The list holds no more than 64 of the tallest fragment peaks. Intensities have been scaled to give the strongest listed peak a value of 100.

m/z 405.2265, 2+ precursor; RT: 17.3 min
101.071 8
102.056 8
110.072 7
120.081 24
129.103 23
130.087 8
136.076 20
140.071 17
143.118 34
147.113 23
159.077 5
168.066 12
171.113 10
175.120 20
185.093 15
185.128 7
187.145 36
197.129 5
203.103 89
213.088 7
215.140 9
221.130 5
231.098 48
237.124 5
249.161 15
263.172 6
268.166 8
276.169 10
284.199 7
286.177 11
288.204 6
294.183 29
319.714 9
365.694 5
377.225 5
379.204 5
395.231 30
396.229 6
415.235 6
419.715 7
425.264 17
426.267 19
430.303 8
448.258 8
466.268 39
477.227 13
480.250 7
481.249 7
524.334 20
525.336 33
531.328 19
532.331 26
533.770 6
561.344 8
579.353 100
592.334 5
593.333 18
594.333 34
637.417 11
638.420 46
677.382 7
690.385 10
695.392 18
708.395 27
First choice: TELATFK (0.99)
Modified residues: none
Mass error: +6.6 ppm
Matched intensity: 46%
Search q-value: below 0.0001
Protein match: Flagellar hook-associated protein 2 (DVU_0863, Q72DR6)
Organism: Nitratidesulfovibrio vulgaris
Observed mass: 808.438 Da
Ions assigned: imm. E (102.056); imm. F (120.081); y1-H2O (129.103); y1-NH3 (130.087); y1 (147.113); internal-LA (185.128); a2 (203.103); b2-H2O (213.088); b2 (231.098); internal-LAT-H2O (268.166); y2-H2O (276.169); internal-LAT (286.177); y2 (294.183); y3 (395.231); y4-H2O (448.258); y4 (466.268); y5-H2O (561.344); y5 (579.353); y6-H2O (690.385); y6 (708.395)

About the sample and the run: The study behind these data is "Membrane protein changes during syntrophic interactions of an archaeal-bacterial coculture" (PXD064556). Species listed for the study: Nitratidesulfovibrio vulgaris str. Hildenborough and Methanococcus maripaludis S2. Experimental condition: material: whole cells; medium: CCMA medium, anaerobic, 37 °C; time: stationary phase. Enzyme: trypsin. How were the spectra acquired? On Orbitrap Exploris 480, using HCD.